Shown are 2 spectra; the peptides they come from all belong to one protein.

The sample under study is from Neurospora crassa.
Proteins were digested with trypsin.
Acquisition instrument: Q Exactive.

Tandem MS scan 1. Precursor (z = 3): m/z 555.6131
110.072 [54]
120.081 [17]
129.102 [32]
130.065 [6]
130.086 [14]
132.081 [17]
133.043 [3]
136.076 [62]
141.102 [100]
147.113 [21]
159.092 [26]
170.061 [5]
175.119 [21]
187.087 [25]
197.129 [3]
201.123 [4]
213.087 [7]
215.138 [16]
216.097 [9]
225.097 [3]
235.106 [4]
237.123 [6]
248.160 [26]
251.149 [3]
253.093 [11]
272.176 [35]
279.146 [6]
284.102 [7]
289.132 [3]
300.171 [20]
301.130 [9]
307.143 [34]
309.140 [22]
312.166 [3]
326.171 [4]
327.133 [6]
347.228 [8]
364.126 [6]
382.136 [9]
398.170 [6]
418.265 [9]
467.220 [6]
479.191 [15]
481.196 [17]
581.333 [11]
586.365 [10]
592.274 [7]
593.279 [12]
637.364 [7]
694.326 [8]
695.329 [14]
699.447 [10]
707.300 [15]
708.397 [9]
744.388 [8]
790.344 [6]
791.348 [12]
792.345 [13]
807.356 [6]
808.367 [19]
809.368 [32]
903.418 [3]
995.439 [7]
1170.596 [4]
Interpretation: IEDHPDITYYAVTK
Chance of being right: 0.99
Peak assignments: 147.113 (y(1) +K), 248.160 (y(2) +T), 347.228 (y(3) +V), 418.265 (y(4) +A), 581.333 (y(5) +Y), 744.388 (y(6) +Y), 1170.596 (y(10)), 592.274 (b(5)), 707.300 (b(6) +D), 129.102 (y(1)-H2O), 130.086 (y(1)-NH3), 201.123 (y(4)-NH3++), 903.418 (b(8)-H2O), 215.138 (a(2)), 326.171 (int PDI), 364.126 (int EDH-H2O), 382.136 (int EDH), 398.170 (int YYA), 479.191 (int EDHP), 110.072 (imm. H), 136.076 (imm. Y)

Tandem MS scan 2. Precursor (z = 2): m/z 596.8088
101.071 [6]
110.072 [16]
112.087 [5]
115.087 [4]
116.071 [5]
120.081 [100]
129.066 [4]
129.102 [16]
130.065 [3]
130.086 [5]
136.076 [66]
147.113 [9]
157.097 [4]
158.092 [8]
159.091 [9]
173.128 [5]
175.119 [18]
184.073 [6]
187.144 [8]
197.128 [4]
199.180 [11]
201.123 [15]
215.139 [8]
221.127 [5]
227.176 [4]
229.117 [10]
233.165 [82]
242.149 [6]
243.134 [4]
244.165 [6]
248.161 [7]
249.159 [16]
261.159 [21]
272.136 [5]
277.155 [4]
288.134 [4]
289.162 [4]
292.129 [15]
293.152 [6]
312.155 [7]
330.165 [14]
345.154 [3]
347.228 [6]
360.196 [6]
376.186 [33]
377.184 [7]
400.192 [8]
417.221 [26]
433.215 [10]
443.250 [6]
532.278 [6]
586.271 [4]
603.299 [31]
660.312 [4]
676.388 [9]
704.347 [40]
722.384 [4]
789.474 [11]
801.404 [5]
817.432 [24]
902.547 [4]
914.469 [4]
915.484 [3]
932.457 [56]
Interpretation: FIDITWGAGGR
Chance of being right: 0.99
Peak assignments: 175.119 (y(1) +R), 289.162 (y(3) +GG), 360.196 (y(4) +A), 417.221 (y(5) +G), 603.299 (y(6) +W), 704.347 (y(7) +T), 817.432 (y(8) +I), 932.457 (y(9) +D), 261.159 (b(2) +FI), 376.186 (b(3) +D), 158.092 (y(1)-NH3), 272.136 (y(3)-NH3), 400.192 (y(5)-NH3), 586.271 (y(6)-NH3), 233.165 (a(2)), 101.071 (int GA-CO), 129.066 (int GA), 187.144 (int IT-CO), 197.128 (int IT-H2O), 201.123 (int ID-CO), 215.139 (int IT), 229.117 (int ID), 288.134 (int TW), 312.155 (int DIT-H2O), 330.165 (int DIT), 345.154 (int TWG), 443.250 (int IDIT), 112.087 (imm. R-NH3), 120.081 (imm. F), 159.091 (imm. W)

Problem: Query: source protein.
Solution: Methylenetetrahydrofolate reductase 1 (NCU07690, Q7S830).

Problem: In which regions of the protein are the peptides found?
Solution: FIDITWGAGGR (48-58), IEDHPDITYYAVTK (476-489).

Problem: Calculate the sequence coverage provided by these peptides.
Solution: 25/613 residues (4%).